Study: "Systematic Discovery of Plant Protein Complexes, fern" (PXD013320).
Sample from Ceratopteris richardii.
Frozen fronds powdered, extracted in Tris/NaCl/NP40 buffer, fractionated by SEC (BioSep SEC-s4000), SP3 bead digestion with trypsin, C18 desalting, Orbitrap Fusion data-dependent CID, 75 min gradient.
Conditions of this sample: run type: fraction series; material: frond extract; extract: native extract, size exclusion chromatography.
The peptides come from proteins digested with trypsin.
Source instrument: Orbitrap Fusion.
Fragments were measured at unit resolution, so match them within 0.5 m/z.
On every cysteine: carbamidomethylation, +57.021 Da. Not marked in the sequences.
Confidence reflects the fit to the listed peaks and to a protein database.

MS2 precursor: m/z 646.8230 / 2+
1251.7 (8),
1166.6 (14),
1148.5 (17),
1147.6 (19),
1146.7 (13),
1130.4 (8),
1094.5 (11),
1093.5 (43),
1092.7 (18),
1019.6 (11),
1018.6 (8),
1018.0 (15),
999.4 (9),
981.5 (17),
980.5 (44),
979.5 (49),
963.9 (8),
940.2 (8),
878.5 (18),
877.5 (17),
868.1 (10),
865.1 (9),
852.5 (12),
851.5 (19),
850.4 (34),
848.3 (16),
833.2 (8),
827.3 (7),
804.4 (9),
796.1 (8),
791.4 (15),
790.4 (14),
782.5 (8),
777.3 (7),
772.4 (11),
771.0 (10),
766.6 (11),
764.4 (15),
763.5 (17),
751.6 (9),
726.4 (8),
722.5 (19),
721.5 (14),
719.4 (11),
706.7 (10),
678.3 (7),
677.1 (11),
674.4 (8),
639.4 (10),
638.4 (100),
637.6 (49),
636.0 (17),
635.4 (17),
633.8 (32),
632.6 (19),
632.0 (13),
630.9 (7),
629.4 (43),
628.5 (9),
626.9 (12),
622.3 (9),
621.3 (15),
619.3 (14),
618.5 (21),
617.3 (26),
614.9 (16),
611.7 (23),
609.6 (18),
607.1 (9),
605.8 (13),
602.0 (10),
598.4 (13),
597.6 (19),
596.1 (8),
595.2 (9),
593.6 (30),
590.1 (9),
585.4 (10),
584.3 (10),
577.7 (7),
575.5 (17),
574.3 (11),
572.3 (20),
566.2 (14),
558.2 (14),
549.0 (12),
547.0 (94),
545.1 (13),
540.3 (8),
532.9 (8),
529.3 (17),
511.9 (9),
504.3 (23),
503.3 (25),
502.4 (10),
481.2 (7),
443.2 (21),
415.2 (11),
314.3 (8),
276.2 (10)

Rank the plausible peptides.
AEIEEFANLEK
ID confidence: 99%

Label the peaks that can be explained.
547.0 (y9^2), 637.6 (precursor-H2O^2), 979.5 (y8), 850.4 (y7), 503.3 (y4), 443.2 (b4), 572.3 (b5), 851.5 (y7 iso1), 1092.7 (y9), 721.5 (y6), 790.4 (b7), 574.3 (y5), 415.2 (a4), 719.4 (b6), 772.4 (b7-H2O), 276.2 (y2), 314.3 (b3), 481.2 (y8-H2O^2)

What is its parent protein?
Adenosine 5'-phosphosulfate reductase (KP509_32G028100, Q6PMM2), residues 352 to 362.

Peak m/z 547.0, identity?
The ion y9^2 gives the peak at m/z 547.0; it corresponds to the last 9 residues (IEEFANLEK), charge 2+.

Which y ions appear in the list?
y2, y4, y5, y6, y7, y8 and y9.